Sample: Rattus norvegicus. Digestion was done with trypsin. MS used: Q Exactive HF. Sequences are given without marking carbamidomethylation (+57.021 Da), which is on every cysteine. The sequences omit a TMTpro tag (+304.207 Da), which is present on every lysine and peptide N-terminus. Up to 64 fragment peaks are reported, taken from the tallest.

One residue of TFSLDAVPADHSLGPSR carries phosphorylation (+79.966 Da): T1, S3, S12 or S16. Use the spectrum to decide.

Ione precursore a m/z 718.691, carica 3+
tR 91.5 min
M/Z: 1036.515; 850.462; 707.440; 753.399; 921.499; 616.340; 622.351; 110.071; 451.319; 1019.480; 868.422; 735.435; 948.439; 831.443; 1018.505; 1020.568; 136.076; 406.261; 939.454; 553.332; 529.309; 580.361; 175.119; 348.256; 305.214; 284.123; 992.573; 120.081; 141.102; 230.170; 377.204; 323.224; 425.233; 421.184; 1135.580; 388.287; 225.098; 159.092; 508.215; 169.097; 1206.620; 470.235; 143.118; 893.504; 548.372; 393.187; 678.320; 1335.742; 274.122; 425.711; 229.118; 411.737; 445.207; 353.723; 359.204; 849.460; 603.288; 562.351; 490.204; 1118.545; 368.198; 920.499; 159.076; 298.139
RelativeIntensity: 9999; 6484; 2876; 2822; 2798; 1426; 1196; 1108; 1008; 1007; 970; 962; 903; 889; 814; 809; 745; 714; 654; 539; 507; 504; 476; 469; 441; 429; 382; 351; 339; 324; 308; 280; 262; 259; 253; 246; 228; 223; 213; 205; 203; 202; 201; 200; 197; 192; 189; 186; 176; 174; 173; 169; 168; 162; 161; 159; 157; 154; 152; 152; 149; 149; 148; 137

The peptide is TFS[Phospho]LDAVPADHSLGPSR, with the modification on S3. Fits S3, not T1: b1 at 406.261 and b2 at 553.332. The fragment evidence, y6 at 616.340, y7 at 753.399 and y10 at 1036.515, agrees with S3 but not with S12. The evidence from y6 at 616.340, y7 at 753.399 and y10 at 1036.515 fits S3 and not S16.

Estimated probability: 99%
What each peak is: 175.119 -> y1, 359.204 -> y3, 529.309 -> y5, 616.340 -> y6, 753.399 -> y7, 377.204 -> y7(2+), 868.422 -> y8, 939.454 -> y9, 470.235 -> y9(2+), 1036.515 -> y10, 1135.580 -> y11, 1206.620 -> y12, 406.261 -> b1, 553.332 -> b2, 948.439 -> b5, 1019.480 -> b6, 1118.545 -> b7, 368.198 -> y7-18(2+), 425.711 -> y8-18(2+), 1018.505 -> y10-18, 622.351 -> b3-98, 735.435 -> b4-98, 850.462 -> b5-98, 921.499 -> b6-98, 1020.568 -> b7-98, 141.102 -> int(PA-28), 169.097 -> int(PA), 225.098 -> int(HS), 229.118 -> int(LD), 284.123 -> int(PAD), 421.184 -> int(PADH), 508.215 -> int(PADHS), 110.071 -> Imm-H, 120.081 -> Imm-F, 305.214 -> intact tag